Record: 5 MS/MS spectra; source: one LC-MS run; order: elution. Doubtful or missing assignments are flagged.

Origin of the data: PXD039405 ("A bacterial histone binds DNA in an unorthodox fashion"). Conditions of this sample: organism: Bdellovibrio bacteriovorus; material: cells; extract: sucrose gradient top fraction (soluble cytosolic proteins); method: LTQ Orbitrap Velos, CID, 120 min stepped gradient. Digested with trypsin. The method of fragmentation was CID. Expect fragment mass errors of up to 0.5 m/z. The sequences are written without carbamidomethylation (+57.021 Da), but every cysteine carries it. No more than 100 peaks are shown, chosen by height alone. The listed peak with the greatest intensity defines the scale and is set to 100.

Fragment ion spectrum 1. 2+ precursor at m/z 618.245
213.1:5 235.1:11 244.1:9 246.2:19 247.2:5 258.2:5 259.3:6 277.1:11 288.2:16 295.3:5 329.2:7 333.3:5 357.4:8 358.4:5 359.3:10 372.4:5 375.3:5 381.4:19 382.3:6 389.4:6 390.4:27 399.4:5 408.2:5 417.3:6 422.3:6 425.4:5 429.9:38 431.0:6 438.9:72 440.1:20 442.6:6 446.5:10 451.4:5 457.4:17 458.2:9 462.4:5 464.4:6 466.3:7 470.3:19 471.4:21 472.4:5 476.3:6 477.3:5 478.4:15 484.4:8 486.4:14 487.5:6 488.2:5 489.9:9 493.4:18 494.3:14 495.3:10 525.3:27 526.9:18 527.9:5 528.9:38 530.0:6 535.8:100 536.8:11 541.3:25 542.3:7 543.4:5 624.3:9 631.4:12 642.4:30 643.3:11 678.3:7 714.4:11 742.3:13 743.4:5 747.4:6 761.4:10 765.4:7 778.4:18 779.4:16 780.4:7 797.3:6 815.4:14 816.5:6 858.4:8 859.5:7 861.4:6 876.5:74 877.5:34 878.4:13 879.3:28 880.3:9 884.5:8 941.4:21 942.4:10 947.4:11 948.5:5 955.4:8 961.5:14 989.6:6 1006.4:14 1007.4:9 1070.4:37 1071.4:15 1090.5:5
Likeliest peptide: unknown

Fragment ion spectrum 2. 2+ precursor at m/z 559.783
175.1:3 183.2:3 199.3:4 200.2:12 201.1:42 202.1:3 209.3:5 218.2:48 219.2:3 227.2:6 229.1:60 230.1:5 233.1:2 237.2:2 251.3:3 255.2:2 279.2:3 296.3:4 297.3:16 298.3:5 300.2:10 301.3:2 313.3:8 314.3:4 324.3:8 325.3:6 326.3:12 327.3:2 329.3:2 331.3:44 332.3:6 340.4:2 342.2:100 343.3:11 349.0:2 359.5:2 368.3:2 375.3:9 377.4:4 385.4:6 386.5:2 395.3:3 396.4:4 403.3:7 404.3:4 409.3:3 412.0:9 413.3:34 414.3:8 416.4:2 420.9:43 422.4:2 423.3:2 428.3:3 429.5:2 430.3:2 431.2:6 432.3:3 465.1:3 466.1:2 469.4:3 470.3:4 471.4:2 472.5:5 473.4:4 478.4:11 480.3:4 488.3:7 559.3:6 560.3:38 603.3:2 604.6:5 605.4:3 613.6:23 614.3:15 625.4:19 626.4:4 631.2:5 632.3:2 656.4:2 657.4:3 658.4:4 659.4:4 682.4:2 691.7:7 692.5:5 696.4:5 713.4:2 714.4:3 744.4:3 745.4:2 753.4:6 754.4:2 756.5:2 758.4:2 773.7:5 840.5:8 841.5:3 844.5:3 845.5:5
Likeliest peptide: YDSGAHLTVR
Estimated probability: 99%
Fragment ions: 175.1 = y1+; 279.2 = b2+; 375.3 = y3+; 412.0 = y8-H2O++; 420.9 = y8++; 478.4 = y9++; 488.3 = y4+; 625.4 = y5+; 626.4 = y5+ iso1; 631.2 = b6+; 632.3 = b6+ iso1; 696.4 = y6+; 744.4 = b7+; 753.4 = y7+; 754.4 = y7+ iso1; 840.5 = y8+; 841.5 = y8+ iso1; 845.5 = b8+

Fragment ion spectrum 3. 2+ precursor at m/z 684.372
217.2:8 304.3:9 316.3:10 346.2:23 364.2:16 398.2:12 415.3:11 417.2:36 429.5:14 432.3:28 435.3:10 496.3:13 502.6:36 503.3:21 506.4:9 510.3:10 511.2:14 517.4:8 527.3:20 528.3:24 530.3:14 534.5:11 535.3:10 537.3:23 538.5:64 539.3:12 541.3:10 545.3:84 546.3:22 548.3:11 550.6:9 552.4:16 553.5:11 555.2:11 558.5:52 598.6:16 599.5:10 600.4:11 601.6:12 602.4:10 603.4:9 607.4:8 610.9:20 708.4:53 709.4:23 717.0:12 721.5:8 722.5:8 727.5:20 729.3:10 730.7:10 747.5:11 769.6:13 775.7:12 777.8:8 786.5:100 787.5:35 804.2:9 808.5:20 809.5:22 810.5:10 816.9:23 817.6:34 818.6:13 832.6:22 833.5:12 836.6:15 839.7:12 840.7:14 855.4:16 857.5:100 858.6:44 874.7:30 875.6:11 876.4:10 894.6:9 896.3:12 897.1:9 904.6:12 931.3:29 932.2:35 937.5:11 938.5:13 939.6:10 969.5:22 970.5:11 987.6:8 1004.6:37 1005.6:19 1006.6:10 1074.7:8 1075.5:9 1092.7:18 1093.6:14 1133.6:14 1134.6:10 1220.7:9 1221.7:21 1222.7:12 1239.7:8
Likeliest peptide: FSEFALQLREK
Estimated probability: 99%
Fragment ions: 217.2 = b2-H2O+; 346.2 = b3-H2O+; 364.2 = b3+; 432.3 = y3+; 502.6 = y8++; 511.2 = b4+; 528.3 = y4-NH3+; 545.3 = y4+; 546.3 = y4+ iso1; 558.5 = y9-H2O++; 610.9 = y10++; 786.5 = y6+; 787.5 = y6+ iso1; 857.5 = y7+; 858.6 = y7+ iso1; 987.6 = y8-NH3+; 1004.6 = y8+; 1005.6 = y8+ iso1; 1075.5 = b9-NH3+; 1092.7 = b9+; 1093.6 = b9+ iso1; 1133.6 = y9+; 1134.6 = y9+ iso1; 1220.7 = y10+; 1221.7 = b10+; 1222.7 = b10+ iso1

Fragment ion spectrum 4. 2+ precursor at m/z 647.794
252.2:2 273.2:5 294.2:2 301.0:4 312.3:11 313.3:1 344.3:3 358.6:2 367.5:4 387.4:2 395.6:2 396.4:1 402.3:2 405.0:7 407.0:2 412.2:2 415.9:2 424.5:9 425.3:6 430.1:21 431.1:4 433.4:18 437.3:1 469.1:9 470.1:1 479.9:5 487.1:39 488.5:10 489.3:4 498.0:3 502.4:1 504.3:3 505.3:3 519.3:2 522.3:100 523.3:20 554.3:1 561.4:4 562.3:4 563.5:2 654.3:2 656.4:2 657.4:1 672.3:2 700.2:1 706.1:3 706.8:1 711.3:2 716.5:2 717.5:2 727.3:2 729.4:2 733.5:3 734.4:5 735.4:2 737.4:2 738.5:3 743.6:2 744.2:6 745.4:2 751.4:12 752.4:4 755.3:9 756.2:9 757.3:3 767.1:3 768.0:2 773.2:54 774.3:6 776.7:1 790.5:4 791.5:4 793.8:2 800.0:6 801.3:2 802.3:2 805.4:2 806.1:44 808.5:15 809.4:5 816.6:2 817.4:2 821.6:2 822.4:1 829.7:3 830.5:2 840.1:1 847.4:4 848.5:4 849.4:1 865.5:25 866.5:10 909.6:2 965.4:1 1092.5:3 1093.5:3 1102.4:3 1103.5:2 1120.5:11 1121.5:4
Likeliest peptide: unassigned

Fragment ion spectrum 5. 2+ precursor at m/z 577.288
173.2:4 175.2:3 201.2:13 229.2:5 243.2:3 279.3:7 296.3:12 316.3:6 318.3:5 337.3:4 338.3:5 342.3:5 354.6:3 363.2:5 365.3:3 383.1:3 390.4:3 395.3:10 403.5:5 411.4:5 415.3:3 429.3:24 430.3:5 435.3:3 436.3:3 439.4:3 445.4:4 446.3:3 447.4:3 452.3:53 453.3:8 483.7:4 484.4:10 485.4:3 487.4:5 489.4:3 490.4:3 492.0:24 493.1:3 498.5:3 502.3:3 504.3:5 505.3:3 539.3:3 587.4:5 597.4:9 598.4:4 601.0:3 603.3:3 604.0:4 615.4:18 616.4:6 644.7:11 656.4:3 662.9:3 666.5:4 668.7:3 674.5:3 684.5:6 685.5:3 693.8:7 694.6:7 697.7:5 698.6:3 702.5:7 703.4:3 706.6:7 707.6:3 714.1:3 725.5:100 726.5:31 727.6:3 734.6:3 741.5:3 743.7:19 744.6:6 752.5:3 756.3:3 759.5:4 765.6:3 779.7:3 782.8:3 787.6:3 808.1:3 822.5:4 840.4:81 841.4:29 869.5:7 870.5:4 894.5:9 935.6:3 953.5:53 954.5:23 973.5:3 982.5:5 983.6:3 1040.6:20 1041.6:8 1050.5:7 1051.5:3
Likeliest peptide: ANRSSVNSYR
Estimated probability: 30%
Fragment ions: 175.2 = y1+; 338.3 = y2+; 342.3 = b3+; 429.3 = b4+; 430.3 = b4+ iso1; 539.3 = y4+; 597.4 = b6-H2O+; 615.4 = b6+; 616.4 = b6+ iso1; 725.5 = y6+; 726.5 = y6+ iso1